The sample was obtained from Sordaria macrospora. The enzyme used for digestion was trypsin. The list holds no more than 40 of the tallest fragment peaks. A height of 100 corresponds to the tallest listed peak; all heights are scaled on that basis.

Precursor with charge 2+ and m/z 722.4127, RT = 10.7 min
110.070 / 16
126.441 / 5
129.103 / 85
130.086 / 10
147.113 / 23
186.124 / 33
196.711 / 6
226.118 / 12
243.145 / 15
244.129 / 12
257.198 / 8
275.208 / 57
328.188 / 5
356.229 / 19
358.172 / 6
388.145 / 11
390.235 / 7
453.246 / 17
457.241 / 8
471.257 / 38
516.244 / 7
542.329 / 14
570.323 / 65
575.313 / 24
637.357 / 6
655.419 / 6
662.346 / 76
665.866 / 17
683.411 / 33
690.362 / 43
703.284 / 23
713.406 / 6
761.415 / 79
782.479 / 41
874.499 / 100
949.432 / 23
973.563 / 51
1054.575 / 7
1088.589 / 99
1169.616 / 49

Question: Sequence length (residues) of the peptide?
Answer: The peptide has 15 residues.

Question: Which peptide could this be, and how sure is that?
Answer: LGGKDVLVSGGADKK 99%

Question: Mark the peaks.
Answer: [(147.113, "y1"), (275.208, "y2"), (390.235, "y3"), (575.313, "y6"), (662.346, "y7"), (761.415, "y8"), (874.499, "y9"), (973.563, "y10"), (1088.589, "y11"), (637.357, "y13++"), (665.866, "y14++"), (356.229, "b4"), (471.257, "b5"), (570.323, "b6"), (683.411, "b7"), (782.479, "b8"), (1169.616, "b13"), (129.103, "y1-H2O"), (130.086, "y1-NH3"), (257.198, "y2-H2O"), (453.246, "b5-H2O"), (542.329, "a6"), (713.406, "parent-H2O++"), (186.124, "internal GK"), (243.145, "internal GGK"), (244.129, "internal KD"), (328.188, "internal DVL"), (358.172, "internal GGKD")]

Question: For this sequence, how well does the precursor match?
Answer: The calculated m/z is 722.4119, so the error is +1.1 ppm.

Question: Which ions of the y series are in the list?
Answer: y1, y2, y3, y6, y7, y8, y9, y10, y11, y13 and y14.

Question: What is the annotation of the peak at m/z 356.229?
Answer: m/z 356.229 is assigned as b4, that is, the first 4 residues (LGGK), charge 1+.